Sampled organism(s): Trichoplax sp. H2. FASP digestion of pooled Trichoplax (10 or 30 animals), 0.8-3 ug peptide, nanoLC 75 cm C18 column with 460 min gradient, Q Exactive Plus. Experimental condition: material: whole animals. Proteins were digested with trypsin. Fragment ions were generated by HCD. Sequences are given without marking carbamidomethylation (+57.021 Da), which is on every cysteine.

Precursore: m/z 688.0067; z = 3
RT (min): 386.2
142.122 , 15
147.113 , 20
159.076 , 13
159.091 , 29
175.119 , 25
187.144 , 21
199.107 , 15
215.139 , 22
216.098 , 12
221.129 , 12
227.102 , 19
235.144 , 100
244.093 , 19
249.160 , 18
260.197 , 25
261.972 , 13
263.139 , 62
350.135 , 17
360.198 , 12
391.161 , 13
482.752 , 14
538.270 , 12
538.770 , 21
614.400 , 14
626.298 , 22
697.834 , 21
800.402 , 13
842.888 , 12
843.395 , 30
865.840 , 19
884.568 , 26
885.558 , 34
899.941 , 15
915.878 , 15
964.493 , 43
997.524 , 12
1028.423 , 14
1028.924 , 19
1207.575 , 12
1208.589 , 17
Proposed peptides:
1) YGEITECVIMHDPITKR: 90%
Mods: only the fixed ones | Formula: C89H144N24O28S2 | Precursor error: -2.0 ppm | Matched intensity: 9% | Cleavages seen: 5 of 16 | Source protein: RRM domain-containing protein (TRIADDRAFT_28865, B3S4I1) | Precursor neutral mass: 2060.998 Da | Residues whose order the peaks leave open: Y1-E3, T5-I9, M10-D12, P13-K16
Ion assignments:
175.119 y1 +R
614.400 y5
997.524 y8 +MHD
800.402 y13²⁺
350.135 b3 +YGE